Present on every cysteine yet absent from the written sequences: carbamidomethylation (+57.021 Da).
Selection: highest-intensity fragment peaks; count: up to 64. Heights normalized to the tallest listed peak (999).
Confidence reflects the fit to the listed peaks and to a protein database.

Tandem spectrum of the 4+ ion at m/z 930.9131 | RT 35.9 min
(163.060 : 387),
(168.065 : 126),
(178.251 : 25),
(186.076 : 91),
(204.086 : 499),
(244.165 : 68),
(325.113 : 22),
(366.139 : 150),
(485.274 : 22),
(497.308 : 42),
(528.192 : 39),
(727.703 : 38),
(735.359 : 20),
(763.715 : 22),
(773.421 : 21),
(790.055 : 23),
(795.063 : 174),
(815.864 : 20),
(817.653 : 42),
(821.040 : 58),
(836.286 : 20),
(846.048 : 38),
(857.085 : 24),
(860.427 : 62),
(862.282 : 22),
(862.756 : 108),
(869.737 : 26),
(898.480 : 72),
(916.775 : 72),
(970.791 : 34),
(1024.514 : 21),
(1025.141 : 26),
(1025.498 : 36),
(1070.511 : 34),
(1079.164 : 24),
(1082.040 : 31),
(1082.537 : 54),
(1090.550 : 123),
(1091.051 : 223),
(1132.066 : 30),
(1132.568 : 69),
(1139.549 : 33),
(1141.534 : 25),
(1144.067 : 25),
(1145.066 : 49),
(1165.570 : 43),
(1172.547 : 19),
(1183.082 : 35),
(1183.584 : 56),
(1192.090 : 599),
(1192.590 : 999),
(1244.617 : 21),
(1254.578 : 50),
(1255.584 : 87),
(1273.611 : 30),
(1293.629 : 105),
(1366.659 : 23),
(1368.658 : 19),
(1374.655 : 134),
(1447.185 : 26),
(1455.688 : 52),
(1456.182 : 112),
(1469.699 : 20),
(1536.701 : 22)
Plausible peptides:
1) GGKLEN(HexNAc2Hex7)LTLDDNHFEGPVPK, probability 90%
PTMs: an N-glycan of composition HexNAc2Hex7 on N6
Elemental formula: C154H246N28O77
Intensity explained: 70%
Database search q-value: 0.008
Residues the ladder does not order: G1-E5, N6-L9, N12-H13, F14-E15, G16-V18, P19-K20
Marked peaks: HexNAc-2H2O oxonium at 168.07, HexNAc-H2O oxonium at 186.08, HexNAc oxonium at 204.09, y2 at 244.17, HexHexNAc oxonium at 366.14, b5 at 485.27, y5 at 497.31, Hex2HexNAc oxonium at 528.19, y7 at 773.42, Y1+++ at 795.06, Y2+++ at 862.76, Y3+++ at 916.78, Y4+++ at 970.79, y9 at 1024.51, Y0++ at 1090.55, Y0++ M+1 at 1091.05, y10 at 1139.55, Y1++ at 1192.09, Y1++ M+1 at 1192.59, y11 at 1254.58, Y2++ at 1293.63, Y3++ at 1374.66, Y4++ at 1455.69, Y4++ M+1 at 1456.18, Y5++ at 1536.70

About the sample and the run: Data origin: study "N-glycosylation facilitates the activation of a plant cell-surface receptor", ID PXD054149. The specimen is from Arabidopsis thaliana. Sample details: material: seedlings, MIK2-HA gel band; genotype: 35S::MIK2-HA overexpression; time: 2 weeks; medium: 1/2 MS plates; extract: anti-HA immunoprecipitation, in-gel trypsin digest. Enzymatic digestion was performed using trypsin. Acquisition: HCD on Orbitrap Fusion Lumos.